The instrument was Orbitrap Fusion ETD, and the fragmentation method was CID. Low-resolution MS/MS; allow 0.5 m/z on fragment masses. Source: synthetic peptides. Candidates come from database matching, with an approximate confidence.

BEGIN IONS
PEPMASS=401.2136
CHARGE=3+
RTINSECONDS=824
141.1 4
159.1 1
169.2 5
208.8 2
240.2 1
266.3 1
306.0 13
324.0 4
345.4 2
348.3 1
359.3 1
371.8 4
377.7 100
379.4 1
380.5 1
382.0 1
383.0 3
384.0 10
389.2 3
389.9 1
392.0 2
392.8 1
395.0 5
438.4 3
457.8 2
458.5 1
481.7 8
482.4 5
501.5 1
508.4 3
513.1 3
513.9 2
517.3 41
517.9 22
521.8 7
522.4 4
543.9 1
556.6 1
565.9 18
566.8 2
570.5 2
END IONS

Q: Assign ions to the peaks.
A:
  438.4 y8++
  481.7 y9++ +S
  517.3 y10++ +A
  565.9 y11++ +P
  377.7 y11+++
  169.2 b2+ +AP
  141.1 a2+

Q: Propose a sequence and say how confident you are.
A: APASASGEDLRK (prob. 0.99)

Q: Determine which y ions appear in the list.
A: y8, y9, y10 and y11.

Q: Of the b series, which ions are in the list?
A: b2.

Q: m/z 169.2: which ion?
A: m/z 169.2 represents b2+, namely the first 2 residues (AP), charge 1+.